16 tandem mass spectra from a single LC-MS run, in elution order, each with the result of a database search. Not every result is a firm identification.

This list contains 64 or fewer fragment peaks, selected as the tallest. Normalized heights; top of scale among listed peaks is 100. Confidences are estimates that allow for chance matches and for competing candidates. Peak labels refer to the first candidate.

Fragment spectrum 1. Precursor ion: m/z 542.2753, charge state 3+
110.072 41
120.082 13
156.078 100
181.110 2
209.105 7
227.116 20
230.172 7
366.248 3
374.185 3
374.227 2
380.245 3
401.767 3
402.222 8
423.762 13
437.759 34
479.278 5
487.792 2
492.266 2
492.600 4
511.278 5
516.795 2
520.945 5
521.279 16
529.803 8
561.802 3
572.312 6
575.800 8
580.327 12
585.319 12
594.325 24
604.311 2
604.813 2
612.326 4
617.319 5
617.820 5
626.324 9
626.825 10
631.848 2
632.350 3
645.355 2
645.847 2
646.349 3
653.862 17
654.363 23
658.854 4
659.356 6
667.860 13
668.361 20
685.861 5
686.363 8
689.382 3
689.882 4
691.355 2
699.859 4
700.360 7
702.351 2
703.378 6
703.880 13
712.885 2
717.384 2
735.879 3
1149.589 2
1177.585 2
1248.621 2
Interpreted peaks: 156.078 = y1; 227.116 = y2; 374.185 = y3; 402.222 = b2; 380.245 = b3(2+); 437.759 = b4(2+); 511.278 = b5(2+); 575.800 = b6(2+); 626.324 = b7(2+); 699.859 = b8(2+); 209.105 = y2-18; 617.319 = b7-18(2+); 374.227 = a2; 520.945 = p-64(3+); 110.072 = immonium H; 120.082 = immonium F; 230.172 = intact tag; 617.820 = b7-18(2+) M+1; 626.825 = b7(2+) M+1
Proposed sequence: (tmt)-GDK(tmt)DM(ox)ETFAH (secure, 99%)
Monoisotopic mass: 1623.7969 Da; Species: Desulfitobacterium hafniense; Neutral mass: 1623.804 Da; Order not shown by the fragments: G1-D2

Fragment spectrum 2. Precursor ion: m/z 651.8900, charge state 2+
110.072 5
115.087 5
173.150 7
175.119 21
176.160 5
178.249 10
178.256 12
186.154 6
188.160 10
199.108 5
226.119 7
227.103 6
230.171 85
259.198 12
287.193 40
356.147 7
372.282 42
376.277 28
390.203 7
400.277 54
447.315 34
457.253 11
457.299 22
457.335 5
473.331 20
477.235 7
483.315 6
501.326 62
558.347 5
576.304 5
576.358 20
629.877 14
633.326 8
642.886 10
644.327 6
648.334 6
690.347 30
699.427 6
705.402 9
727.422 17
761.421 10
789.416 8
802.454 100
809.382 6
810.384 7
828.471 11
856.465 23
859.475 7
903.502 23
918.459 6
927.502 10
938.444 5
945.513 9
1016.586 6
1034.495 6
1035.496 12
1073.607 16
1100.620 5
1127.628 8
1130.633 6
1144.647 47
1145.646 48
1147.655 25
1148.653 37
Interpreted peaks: 376.277 = y1; 447.315 = y2; 576.358 = y3; 705.402 = y4; 802.454 = y5; 903.502 = y6; 1016.586 = y7; 287.193 = b1; 400.277 = b2; 501.326 = b3; 727.422 = b5; 856.465 = b6; 927.502 = b7; 558.347 = y3-18; 483.315 = b3-18; 259.198 = a1; 372.282 = a2; 473.331 = a3; 699.427 = a5; 828.471 = a6; 642.886 = p-18(2+); 199.108 = internal TP; 227.103 = internal PE; 356.147 = internal PEE; 230.171 = intact tag
Proposed sequence: (tmt)-GLTPEEAK(tmt) (secure, 99%)
Monoisotopic mass: 1301.7597 Da; Species: Desulfitobacterium hafniense; Neutral mass: 1301.765 Da; Order not shown by the fragments: none

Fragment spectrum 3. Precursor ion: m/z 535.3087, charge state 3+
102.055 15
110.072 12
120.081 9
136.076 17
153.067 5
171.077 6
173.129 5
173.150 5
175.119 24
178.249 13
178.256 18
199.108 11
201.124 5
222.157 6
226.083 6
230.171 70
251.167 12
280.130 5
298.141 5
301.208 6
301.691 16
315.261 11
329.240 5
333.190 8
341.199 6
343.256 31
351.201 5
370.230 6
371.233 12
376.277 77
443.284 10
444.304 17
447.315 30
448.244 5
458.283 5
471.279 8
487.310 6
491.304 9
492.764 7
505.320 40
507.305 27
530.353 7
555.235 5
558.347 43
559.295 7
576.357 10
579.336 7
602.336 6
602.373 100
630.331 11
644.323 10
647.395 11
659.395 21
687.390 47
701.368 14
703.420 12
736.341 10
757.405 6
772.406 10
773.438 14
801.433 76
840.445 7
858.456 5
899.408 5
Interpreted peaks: 376.277 = y1; 505.320 = y2; 602.373 = y3; 301.691 = y3(2+); 703.420 = y4; 343.256 = b1; 444.304 = b2; 558.347 = b3; 687.390 = b4; 801.433 = b5; 487.310 = y2-18; 315.261 = a1; 530.353 = a3; 659.395 = a4; 773.438 = a5; 173.129 = internal VT-28; 199.108 = internal TP; 201.124 = internal VT; 102.055 = immonium E; 230.171 = intact tag
Proposed sequence: (tmt)-ITNENVTPEK(tmt) via the M+1 peak (probable, 90%)
Monoisotopic mass: 1601.9030 Da; Species: Desulfitobacterium hafniense; Neutral mass: 1602.904 Da (M+1 peak); Order not shown by the fragments: none

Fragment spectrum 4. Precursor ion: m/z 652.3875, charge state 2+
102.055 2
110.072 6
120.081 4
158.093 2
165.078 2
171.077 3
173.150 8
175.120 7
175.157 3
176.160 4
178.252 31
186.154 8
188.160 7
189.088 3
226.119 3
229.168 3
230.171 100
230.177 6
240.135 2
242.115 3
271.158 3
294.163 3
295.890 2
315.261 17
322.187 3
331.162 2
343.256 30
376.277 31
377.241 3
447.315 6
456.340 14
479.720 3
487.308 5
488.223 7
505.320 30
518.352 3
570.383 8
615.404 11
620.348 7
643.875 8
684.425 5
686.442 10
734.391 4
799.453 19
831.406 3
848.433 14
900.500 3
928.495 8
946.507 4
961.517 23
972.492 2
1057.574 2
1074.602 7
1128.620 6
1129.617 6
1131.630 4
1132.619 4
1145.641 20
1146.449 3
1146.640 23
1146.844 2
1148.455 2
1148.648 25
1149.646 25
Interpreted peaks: 376.277 = y1; 505.320 = y2; 620.348 = y3; 734.391 = y4; 848.433 = y5; 961.517 = y6; 343.256 = b1; 456.340 = b2; 570.383 = b3; 684.425 = b4; 799.453 = b5; 928.495 = b6; 487.308 = y2-18; 831.406 = y5-17; 315.261 = a1; 900.500 = a6; 643.875 = p-17(2+); 102.055 = immonium E; 230.171 = intact tag
Proposed sequence: (tmt)-LLNNDEK(tmt) (secure, 99%)
Monoisotopic mass: 1302.7549 Da; Species: Desulfitobacterium hafniense; Neutral mass: 1302.760 Da; Order not shown by the fragments: none

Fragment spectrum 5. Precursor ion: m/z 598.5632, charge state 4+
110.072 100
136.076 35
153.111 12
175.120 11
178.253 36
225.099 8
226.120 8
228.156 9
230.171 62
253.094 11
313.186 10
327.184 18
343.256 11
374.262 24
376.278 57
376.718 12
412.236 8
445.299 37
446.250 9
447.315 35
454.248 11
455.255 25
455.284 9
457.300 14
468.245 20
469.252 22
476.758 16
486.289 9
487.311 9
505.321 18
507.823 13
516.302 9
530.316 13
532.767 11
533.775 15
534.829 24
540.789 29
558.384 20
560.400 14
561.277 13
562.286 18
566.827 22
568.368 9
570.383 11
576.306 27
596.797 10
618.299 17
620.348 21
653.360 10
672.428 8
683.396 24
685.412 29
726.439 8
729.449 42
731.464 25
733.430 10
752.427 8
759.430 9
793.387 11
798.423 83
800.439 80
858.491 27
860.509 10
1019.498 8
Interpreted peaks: 376.278 = y1; 505.321 = y2; 620.348 = y3; 733.430 = y4; 516.302 = b4; 653.360 = b5; 327.184 = b5(2+); 752.427 = b6; 376.718 = b6(2+); 412.236 = b7(2+); 476.758 = b8(2+); 540.789 = b9(2+); 576.306 = b10(2+); 487.311 = y2-18; 110.072 = immonium H; 136.076 = immonium Y; 230.171 = intact tag
Proposed sequence: (tmt)-AASGHVAEQAYQDTLDEK(tmt) (secure, 99%)
Monoisotopic mass: 2390.2120 Da; Species: Desulfitobacterium hafniense; Neutral mass: 2390.224 Da; Order not shown by the fragments: A1-G4, Y11-T14

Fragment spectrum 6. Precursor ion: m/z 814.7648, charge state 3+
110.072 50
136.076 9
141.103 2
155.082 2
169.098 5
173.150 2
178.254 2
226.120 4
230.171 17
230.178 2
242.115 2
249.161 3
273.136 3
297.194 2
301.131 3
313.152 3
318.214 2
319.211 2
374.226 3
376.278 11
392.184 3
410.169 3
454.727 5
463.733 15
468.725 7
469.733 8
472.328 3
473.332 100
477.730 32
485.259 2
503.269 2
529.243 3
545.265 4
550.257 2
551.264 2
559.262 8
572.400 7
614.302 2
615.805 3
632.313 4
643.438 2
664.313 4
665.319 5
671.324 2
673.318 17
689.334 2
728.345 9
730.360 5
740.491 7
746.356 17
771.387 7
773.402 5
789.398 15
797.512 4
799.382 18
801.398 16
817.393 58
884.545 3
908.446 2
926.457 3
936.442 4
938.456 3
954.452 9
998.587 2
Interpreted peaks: nothing assigned
Proposed sequence: not identified
Neutral mass: 2441.273 Da

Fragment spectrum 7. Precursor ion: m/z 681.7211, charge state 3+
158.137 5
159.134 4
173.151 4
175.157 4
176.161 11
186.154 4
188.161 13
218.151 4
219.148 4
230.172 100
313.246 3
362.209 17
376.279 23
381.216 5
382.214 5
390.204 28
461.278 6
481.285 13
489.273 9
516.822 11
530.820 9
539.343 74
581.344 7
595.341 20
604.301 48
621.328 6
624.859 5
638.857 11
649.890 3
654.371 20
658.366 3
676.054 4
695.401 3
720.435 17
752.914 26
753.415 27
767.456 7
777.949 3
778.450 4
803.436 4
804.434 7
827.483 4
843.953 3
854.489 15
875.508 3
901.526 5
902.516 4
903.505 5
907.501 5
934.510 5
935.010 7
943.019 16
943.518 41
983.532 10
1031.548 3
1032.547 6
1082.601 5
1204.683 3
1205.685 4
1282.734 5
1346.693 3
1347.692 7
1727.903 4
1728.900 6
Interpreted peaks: 376.279 = y1; 539.343 = y2; 654.371 = y3; 767.456 = y4; 854.489 = y5; 983.532 = y6; 1082.601 = y7; 720.435 = y8(2+); 777.949 = y9(2+); 827.483 = y10(2+); 390.204 = b1; 489.273 = b2; 604.301 = b3; 481.285 = b4(2+); 530.820 = b5(2+); 595.341 = b6(2+); 638.857 = b7(2+); 695.401 = b8(2+); 752.914 = b9(2+); 362.209 = a1; 461.278 = a2; 676.054 = p-17(3+); 230.172 = intact tag; 753.415 = b9(2+) M+1; 778.450 = y9(2+) M+1
Proposed sequence: (tmt)-C(cam)VDK(tmt)VESIDYK(tmt) (secure, 99%)
Monoisotopic mass: 2042.1327 Da; Species: Desulfitobacterium hafniense; Neutral mass: 2042.141 Da; Order not shown by the fragments: none

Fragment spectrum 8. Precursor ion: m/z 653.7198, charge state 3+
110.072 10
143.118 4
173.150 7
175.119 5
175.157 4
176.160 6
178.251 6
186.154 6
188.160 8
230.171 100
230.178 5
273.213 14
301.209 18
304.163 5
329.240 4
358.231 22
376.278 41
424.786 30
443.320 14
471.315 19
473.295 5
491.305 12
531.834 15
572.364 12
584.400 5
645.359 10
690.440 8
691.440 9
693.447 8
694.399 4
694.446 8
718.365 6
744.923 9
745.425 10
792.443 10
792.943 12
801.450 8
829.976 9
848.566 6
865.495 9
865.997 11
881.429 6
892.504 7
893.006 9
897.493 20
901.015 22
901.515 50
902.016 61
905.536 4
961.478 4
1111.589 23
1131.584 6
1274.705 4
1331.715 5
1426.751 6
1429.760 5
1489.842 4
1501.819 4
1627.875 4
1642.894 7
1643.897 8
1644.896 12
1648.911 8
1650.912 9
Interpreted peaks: 376.278 = y1; 491.305 = y2; 848.566 = y3; 424.786 = y3(2+); 531.834 = y5(2+); 1274.705 = y7; 694.399 = y8(2+); 744.923 = y9(2+); 829.976 = y11(2+); 301.209 = b1; 358.231 = b2; 471.315 = b3; 572.364 = b4; 897.493 = b7; 1111.589 = b9; 792.443 = b11(2+); 473.295 = y2-18; 273.213 = a1; 443.320 = a3; 230.171 = intact tag; 745.425 = y9(2+) M+1; 792.943 = b11(2+) M+1
Proposed sequence: (tmt)-AGITID(-h2o)DVDK(tmt)DK(tmt) (uncertain, 45%); alternatively (tmt)-AGITIDD(-h2o)VDK(tmt)DK(tmt) (uncertain, 45%)
Too few site-determining ions to place the modification firmly.
Species: Desulfitobacterium hafniense; Neutral mass: 1958.138 Da

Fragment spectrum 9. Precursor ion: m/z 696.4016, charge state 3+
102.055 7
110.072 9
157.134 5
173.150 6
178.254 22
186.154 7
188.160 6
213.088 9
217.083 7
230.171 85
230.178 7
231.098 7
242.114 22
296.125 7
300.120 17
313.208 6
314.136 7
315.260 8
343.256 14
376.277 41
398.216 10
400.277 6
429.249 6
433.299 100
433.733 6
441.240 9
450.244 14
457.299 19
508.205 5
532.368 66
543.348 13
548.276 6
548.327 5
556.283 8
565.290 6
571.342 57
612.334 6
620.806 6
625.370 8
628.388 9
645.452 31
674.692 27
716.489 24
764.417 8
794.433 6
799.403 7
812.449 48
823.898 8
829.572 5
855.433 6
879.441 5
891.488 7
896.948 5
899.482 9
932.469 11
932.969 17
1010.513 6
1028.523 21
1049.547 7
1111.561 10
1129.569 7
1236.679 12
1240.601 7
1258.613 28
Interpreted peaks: 376.277 = y1; 433.299 = y2; 532.368 = y3; 645.452 = y4; 716.489 = y5; 829.572 = y6; 343.256 = b1; 457.299 = b2; 571.342 = b3; 812.449 = b5; 899.482 = b6; 1028.523 = b7; 1129.569 = b8; 1258.613 = b9; 794.433 = b5-18; 1010.513 = b7-18; 1111.561 = b8-18; 1240.601 = b9-18; 315.260 = a1; 543.348 = a3; 213.088 = internal ET-18; 217.083 = internal SE; 231.098 = internal ET; 242.114 = internal P(ox)Q; 102.055 = immonium E; 230.171 = intact tag
Proposed sequence: (tmt)-INNP(ox)QSETEIAIVGK(tmt) (favoured, 75%); alternatively something unlisted (outside chance, 25%)
Neutral mass: 2086.183 Da

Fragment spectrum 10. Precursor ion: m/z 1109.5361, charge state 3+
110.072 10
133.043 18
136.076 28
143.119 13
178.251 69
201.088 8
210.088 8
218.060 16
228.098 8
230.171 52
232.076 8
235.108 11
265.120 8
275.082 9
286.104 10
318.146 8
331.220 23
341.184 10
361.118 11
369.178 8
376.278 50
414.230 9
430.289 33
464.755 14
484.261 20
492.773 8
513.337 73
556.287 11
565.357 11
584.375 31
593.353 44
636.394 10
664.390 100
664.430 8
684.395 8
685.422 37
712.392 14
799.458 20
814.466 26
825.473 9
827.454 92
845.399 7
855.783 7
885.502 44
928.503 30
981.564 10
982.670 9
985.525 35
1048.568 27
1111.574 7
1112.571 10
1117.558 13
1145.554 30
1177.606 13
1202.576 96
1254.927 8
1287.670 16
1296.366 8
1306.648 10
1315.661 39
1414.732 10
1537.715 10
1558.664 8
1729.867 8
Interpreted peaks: 376.278 = y1; 513.337 = y2; 584.375 = y3; 685.422 = y4; 814.466 = y5; 885.502 = y6; 1048.568 = y7; 1177.606 = y8; 1306.648 = y9; 1537.715 = y11; 331.220 = b1; 430.289 = b2; 593.353 = b3; 664.390 = b4; 827.454 = b5; 928.503 = b6; 985.525 = b7; 1145.554 = b8; 1202.576 = b9; 1315.661 = b10; 1414.732 = b11; 565.357 = a3; 636.394 = a4; 799.458 = a5; 1117.558 = a8; 1287.670 = a10; 201.088 = internal AE; 218.060 = internal GC(cam); 232.076 = internal C(cam)A; 235.108 = internal YA; 265.120 = internal YT; 275.082 = internal GC(cam)G; 361.118 = internal EC(cam)A; 110.072 = immonium H; 133.043 = immonium C(cam); 136.076 = immonium Y; 230.171 = intact tag
Proposed sequence: (tmt)-TVYAYTGC(cam)GIVASSEC(cam)AEEYAETAHK(tmt) via the M+1 peak (secure, 99%)
Monoisotopic mass: 3324.5684 Da; Species: Desulfitobacterium hafniense; Neutral mass: 3325.586 Da (M+1 peak); Order not shown by the fragments: A12-E15, C16-A17

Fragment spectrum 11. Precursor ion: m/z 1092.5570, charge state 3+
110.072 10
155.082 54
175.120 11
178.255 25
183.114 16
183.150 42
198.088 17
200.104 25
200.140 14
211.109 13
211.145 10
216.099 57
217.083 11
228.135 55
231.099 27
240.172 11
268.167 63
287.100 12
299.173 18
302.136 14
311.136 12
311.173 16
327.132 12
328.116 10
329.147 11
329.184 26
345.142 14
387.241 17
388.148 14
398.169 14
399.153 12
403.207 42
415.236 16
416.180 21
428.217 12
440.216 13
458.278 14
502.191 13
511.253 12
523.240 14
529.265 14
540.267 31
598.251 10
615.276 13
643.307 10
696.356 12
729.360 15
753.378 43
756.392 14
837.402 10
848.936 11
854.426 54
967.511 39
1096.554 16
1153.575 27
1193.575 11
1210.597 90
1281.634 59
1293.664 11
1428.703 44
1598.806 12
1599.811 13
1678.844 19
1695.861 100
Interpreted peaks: 175.120 = y1; 403.207 = y4; 540.267 = y5; 696.356 = y7; 753.378 = y8; 854.426 = y9; 967.511 = y10; 1096.554 = y11; 1153.575 = y12; 1210.597 = y13; 1281.634 = y14; 1428.703 = y15; 1598.806 = y17; 1695.861 = y18; 228.135 = b2; 329.184 = b3; 529.265 = b5; 756.392 = b7; 523.240 = y5-17; 837.402 = y9-17; 1193.575 = y13-17; 1678.844 = y18-17; 211.109 = b2-17; 311.173 = b3-18; 440.216 = b4-18; 511.253 = b5-18; 200.140 = a2; 155.082 = internal PG; 183.150 = internal PI-28; 198.088 = internal NT-18; 200.104 = internal AQ; 211.145 = internal PI; 216.099 = internal NT; 217.083 = internal TD; 231.099 = internal TE; 268.167 = internal IPG; 287.100 = internal DGN; 299.173 = internal AQV; 302.136 = internal TEA; 311.136 = internal EAQ-18; 327.132 = internal NTE-18; 329.147 = internal EAQ; 345.142 = internal NTE; 388.148 = internal NTDG; 415.236 = internal PGLF; 416.180 = internal NTEA; 428.217 = internal EAQV; 110.072 = immonium H; 1599.811 = y17 M+1
Proposed sequence: INTEAQVLNTDGNPIPGLFAGGEITGGVHGGNR (secure, 99%)
Monoisotopic mass: 3274.6331 Da; Species: Desulfitobacterium hafniense; Neutral mass: 3274.649 Da; Order not shown by the fragments: I1-N2, E4-A5, Q6-V7, L8-I15, G17-L18, G27-V28, G30-N32

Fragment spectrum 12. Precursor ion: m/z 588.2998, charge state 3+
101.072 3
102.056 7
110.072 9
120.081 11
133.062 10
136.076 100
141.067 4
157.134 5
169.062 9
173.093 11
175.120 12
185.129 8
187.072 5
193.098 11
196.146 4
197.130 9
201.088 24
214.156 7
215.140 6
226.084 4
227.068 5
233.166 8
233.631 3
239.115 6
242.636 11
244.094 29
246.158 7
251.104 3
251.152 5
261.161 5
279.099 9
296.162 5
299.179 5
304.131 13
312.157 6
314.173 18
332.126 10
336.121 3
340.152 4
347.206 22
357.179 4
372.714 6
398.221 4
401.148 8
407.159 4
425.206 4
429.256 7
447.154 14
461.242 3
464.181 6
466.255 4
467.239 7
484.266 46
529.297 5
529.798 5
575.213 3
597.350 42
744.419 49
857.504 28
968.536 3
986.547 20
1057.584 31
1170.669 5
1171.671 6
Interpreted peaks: 175.120 = y1; 246.158 = y2; 347.206 = y3; 484.266 = y4; 242.636 = y4(2+); 597.350 = y5; 299.179 = y5(2+); 744.419 = y6; 372.714 = y6(2+); 857.504 = y7; 429.256 = y7(2+); 986.547 = y8; 1057.584 = y9; 529.297 = y9(2+); 1170.669 = y10; 187.072 = b2; 466.255 = y4-18; 467.239 = y4-17; 233.631 = y4-18(2+); 968.536 = y8-18; 169.062 = b2-18; 332.126 = b3-18; 447.154 = b4-18; 575.213 = b5-18; 102.056 = a1; 157.134 = internal IA-28; 173.093 = internal TA; 185.129 = internal IA; 201.088 = internal AE; 233.166 = internal LF-28; 239.115 = internal HT; 244.094 = internal DQ; 251.104 = internal YD-28; 251.152 = internal LH; 261.161 = internal LF; 279.099 = internal YD; 296.162 = internal IAE-18; 314.173 = internal IAE; 336.121 = internal GYD; 357.179 = internal DQI; 398.221 = internal FLH; 407.159 = internal YDQ; 461.242 = internal AELF; 464.181 = internal GYDQ; 101.072 = immonium Q; 110.072 = immonium H; 120.081 = immonium F; 136.076 = immonium Y; 529.798 = y9(2+) M+1; 1171.671 = y10 M+1
Proposed sequence: EGYDQIAELFLHTAR (secure, 99%)
Monoisotopic mass: 1761.8686 Da; Species: Desulfitobacterium hafniense; Neutral mass: 1761.878 Da; Order not shown by the fragments: E1-G2, Y3-Q5

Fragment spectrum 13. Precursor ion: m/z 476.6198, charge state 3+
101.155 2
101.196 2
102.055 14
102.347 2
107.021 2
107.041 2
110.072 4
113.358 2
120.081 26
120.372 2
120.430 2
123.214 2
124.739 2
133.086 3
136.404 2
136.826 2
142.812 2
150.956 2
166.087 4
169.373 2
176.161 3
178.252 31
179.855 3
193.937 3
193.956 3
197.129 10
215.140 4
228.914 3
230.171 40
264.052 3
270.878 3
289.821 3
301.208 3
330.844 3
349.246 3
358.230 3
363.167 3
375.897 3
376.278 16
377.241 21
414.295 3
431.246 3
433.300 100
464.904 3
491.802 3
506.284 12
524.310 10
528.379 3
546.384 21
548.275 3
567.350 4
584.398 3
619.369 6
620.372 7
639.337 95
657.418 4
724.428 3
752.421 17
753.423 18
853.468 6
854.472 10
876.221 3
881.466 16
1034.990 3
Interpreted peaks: 376.278 = y1; 433.300 = y2; 546.384 = y3; 377.241 = b1; 524.310 = b2; 639.337 = b3; 752.421 = b4; 881.466 = b5; 657.418 = y4-18; 349.246 = a1; 724.428 = a4; 853.468 = a5; 102.055 = immonium E; 120.081 = immonium F; 230.171 = intact tag; 753.423 = b4 M+1; 854.472 = a5 M+1
Proposed sequence: (tmt)-FFDLEIGK(tmt) via the M+1 peak (secure, 99%)
Monoisotopic mass: 1425.8273 Da; Species: Desulfitobacterium hafniense; Neutral mass: 1426.838 Da (M+1 peak); Order not shown by the fragments: none

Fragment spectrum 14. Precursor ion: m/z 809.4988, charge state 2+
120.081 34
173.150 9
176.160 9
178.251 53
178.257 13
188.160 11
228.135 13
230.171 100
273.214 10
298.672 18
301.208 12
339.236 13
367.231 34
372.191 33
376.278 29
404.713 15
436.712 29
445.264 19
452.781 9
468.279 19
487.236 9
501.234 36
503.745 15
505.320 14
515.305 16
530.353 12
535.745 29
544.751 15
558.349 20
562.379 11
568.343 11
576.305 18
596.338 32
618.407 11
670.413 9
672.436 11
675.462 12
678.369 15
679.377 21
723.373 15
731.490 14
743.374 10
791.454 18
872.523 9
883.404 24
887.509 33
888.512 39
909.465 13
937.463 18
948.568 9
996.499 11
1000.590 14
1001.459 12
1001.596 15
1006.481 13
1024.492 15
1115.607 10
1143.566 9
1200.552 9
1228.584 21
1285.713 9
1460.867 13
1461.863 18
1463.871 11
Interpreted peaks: 376.278 = y1; 505.320 = y2; 618.407 = y3; 731.490 = y4; 301.208 = b1; 445.264 = b3; 558.349 = b4; 887.509 = b7; 1000.590 = b8; 273.214 = a1; 530.353 = a4; 230.171 = intact tag; 1001.596 = b8 M+1
Proposed sequence: (tmt)-AGSLLTDIIEK(tmt) (probable, 90%)
Monoisotopic mass: 1616.9755 Da; Species: Desulfitobacterium hafniense; Neutral mass: 1616.983 Da; Order not shown by the fragments: G2-S3, L5-D7

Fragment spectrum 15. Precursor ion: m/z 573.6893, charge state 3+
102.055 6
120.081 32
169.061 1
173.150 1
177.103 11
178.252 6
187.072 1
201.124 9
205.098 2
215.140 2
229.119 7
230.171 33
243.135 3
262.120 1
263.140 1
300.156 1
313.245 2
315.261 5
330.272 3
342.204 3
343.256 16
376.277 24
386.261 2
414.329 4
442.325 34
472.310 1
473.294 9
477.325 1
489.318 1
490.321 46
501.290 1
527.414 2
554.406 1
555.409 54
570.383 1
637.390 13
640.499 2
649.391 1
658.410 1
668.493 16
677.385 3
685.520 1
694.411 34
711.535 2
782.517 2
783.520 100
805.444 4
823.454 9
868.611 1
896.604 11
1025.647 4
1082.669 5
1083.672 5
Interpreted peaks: 376.277 = y1; 490.321 = y2; 637.390 = y3; 694.411 = y4; 823.454 = y5; 343.256 = b1; 442.325 = b2; 555.409 = b3; 668.493 = b4; 783.520 = b5; 896.604 = b6; 1025.647 = b7; 1082.669 = b8; 472.310 = y2-18; 473.294 = y2-17; 677.385 = y4-17; 805.444 = y5-18; 315.261 = a1; 414.329 = a2; 527.414 = a3; 640.499 = a4; 868.611 = a6; 169.061 = internal EG-18; 177.103 = internal GF-28; 187.072 = internal EG; 201.124 = internal ID-28; 205.098 = internal GF; 215.140 = internal LE-28; 229.119 = internal ID; 243.135 = internal LE; 262.120 = internal FN; 300.156 = internal LEG; 342.204 = internal LID; 102.055 = immonium E; 120.081 = immonium F; 230.171 = intact tag; 1083.672 = b8 M+1
Proposed sequence: (tmt)-LVLIDLEGFNK(tmt) (secure, 99%)
Monoisotopic mass: 1718.0384 Da; Species: Desulfitobacterium hafniense; Neutral mass: 1718.046 Da; Order not shown by the fragments: none

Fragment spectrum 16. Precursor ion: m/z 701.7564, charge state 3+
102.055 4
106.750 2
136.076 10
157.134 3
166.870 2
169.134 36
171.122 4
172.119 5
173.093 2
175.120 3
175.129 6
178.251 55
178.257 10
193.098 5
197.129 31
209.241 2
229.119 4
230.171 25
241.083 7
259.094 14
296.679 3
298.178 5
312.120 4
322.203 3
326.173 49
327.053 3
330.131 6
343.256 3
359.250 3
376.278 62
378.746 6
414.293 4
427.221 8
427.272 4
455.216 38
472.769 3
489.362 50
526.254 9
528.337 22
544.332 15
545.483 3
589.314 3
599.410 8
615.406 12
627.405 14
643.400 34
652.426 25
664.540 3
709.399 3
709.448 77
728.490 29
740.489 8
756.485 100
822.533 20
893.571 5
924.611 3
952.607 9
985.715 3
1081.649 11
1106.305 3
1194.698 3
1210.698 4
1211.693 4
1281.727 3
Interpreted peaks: nothing assigned
Proposed sequence: unidentified
Neutral mass: 2102.247 Da

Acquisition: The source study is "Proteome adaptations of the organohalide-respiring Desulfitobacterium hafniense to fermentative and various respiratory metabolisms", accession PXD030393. Sample organism: Desulfitobacterium hafniense DCB-2. Protease for the digest: trypsin. Fragmentation by HCD; spectra measured on Orbitrap Fusion Lumos.